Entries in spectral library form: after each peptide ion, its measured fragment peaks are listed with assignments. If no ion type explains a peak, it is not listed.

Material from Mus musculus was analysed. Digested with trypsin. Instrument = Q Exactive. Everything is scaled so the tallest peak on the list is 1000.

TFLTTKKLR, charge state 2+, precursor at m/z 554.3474
[84.079, 27] <imm K-NH3>
[86.096, 50] <imm L/I>
[120.081, 30] <imm F>
[175.118, 51] <y1>
[215.139, 38] <int. LT>
[221.128, 323] <a2>
[230.149, 10] <int. TK>
[249.123, 147] <b2>
[288.204, 28] <y2>
[373.747, 107] <y6(2+)>
[416.298, 38] <y3>
[430.288, 40] <y7(2+)>
[503.820, 54] <y8(2+)>
[544.390, 135] <y4>
[645.436, 258] <y5>
[746.484, 876] <y6>
[859.573, 1000] <y7>
Posterior probability: 99%

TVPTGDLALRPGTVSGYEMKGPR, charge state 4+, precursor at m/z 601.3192
[173.129, 52] <a2>
[274.104, 15] <int. TGD>
[329.193, 31] <y3>
[371.156, 24] <int. PTGD>
[457.290, 40] <y4>
[512.749, 35] <y9(2+)>
[551.290, 28] <y21(4+)>
[551.541, 24] <y21(4+) 13C>
[588.330, 97] <y5>
[611.334, 30] <y17(3+)>
[668.685, 41] <y19(3+)>
[689.843, 51] <y13(2+)>
[702.369, 31] <y20(3+)>
[717.372, 99] <y6>
[734.721, 24] <y21(3+)>
[759.380, 23] <y14-NH3(2+)>
[767.897, 67] <y14(2+)>
[815.932, 18] <y15-NH3(2+)>
[824.438, 252] <y15(2+)>
[850.950, 43] <y16-H2O(2+)>
[859.955, 532] <y16(2+)>
[907.493, 40] <y17-H2O(2+)>
[916.497, 519] <y17(2+)>
[937.461, 127] <y8>
[965.503, 25] <y18-NH3(2+)>
[974.013, 225] <y18(2+)>
[993.520, 63] <y19-H2O(2+)>
[1002.522, 900] <y19(2+)>
[1024.490, 242] <y9>
[1044.040, 125] <y20-H2O(2+)>
[1053.047, 1000] <y20(2+)>
[1378.682, 268] <y13>
[1517.769, 61] <y14-NH3>
Posterior probability: 99%

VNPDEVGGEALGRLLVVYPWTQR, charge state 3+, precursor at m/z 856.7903
[342.130, 44] <int. PDE>
[670.332, 25] <y5-NH3>
[687.358, 95] <y5>
[744.432, 35] <y12(2+)>
[800.976, 29] <y13(2+)>
[836.490, 129] <y14(2+)>
[850.422, 90] <y6>
[901.011, 43] <y15(2+)>
[929.522, 172] <y16(2+)>
[949.494, 122] <y7>
[958.033, 1000] <y17(2+)>
[1007.567, 489] <y18(2+)>
[1048.558, 127] <y8>
[1063.082, 98] <y19-H2O(2+)>
[1072.089, 487] <y19(2+)>
[1120.587, 49] <y20-H2O(2+)>
[1129.602, 431] <y20(2+)>
[1169.619, 75] <y21-NH3(2+)>
[1178.128, 994] <y21(2+)>
[1274.717, 77] <y10>
[1470.824, 56] <y12-NH3>
Posterior probability: 99%

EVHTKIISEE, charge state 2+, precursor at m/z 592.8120
[86.096, 125] <imm L/I>
[110.071, 204] <imm H>
[148.060, 160] <y1>
[189.087, 144] <int. SE-CO>
[201.123, 203] <a2>
[217.082, 289] <int. SE>
[230.150, 56] <int. TK>
[239.114, 81] <int. HT>
[259.093, 353] <y2-H2O>
[343.235, 97] <int. TKI>
[346.123, 108] <y3-H2O>
[348.167, 291] <b3-H2O>
[364.135, 182] <y3>
[366.177, 359] <b3>
[449.216, 296] <b4-H2O>
[456.319, 103] <int. TKII>
[467.227, 186] <b4>
[469.753, 211] <y8-H2O(2+)>
[478.757, 381] <y8(2+)>
[480.293, 88] <int. HTKI>
[577.310, 390] <b5-H2O>
[583.809, 58] <precursor-H2O(2+)>
[595.320, 307] <b5>
[690.393, 1000] <b6-H2O>
[708.403, 499] <b6>
[718.393, 175] <y6>
[803.471, 301] <b7-H2O>
[819.442, 460] <y7>
[821.485, 225] <b7>
[890.507, 122] <b8-H2O>
[956.502, 248] <y8>
Posterior probability: 99%

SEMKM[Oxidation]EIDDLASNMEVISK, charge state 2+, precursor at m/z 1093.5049
[217.082, 67] <b2>
[234.145, 103] <y2>
[260.143, 87] <int. MK>
[347.229, 133] <y3>
[446.298, 145] <y4>
[559.257, 124] <b5-CH4SO>
[575.340, 97] <y5>
[623.253, 91] <b5>
[640.286, 79] <b11(2+)>
[688.297, 126] <b6-CH4SO>
[706.385, 103] <y6>
[732.311, 78] <b13-NH3(2+)>
[752.297, 172] <b6>
[801.383, 150] <b7-CH4SO>
[806.339, 180] <b14(2+)>
[820.425, 143] <y7>
[837.380, 61] <a7>
[865.378, 198] <b7>
[887.946, 138] <y16-CH4SO(2+)>
[907.457, 443] <y8>
[916.411, 128] <b8-CH4SO>
[919.946, 103] <y16(2+)>
[978.492, 427] <y9>
[1031.437, 143] <b9-CH4SO>
[1061.505, 276] <precursor-CH4SO(2+)>
[1091.573, 410] <y10>
[1095.435, 265] <b9>
[1144.522, 121] <b10-CH4SO>
[1206.597, 461] <y11>
[1208.507, 164] <b10>
[1215.557, 152] <b11-CH4SO>
[1279.553, 222] <b11>
[1321.630, 985] <y12>
[1348.580, 87] <b12-H2O>
[1434.711, 614] <y13>
[1480.625, 192] <b13>
[1563.763, 708] <y14>
[1646.793, 1000] <y15-CH4SO>
[1676.712, 139] <b15-CH4SO>
[1710.796, 463] <y15>
[1740.706, 133] <b15>
Posterior probability: 99%

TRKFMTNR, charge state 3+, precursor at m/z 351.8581
[84.081, 77] <imm K-NH3>
[104.053, 42] <imm M>
[120.082, 140] <imm F>
[158.093, 37] <y1-NH3>
[175.119, 213] <y1>
[241.131, 95] <b2-NH3>
[258.158, 167] <b2>
[267.163, 70] <b4(2+)>
[272.136, 89] <y2-NH3>
[285.203, 43] <int. RK>
[289.162, 146] <y2>
[345.855, 46] <precursor-H2O(3+)>
[346.184, 148] <precursor-NH3(3+)>
[372.197, 67] <y3-H2O>
[386.250, 269] <b3>
[390.209, 1000] <y3>
[476.766, 51] <y7(2+)>
[503.242, 62] <y4-H2O>
[505.324, 90] <a4>
[515.310, 65] <b4-H2O>
[521.250, 828] <y4>
[533.317, 83] <b4>
[668.318, 58] <y5>
Posterior probability: 99%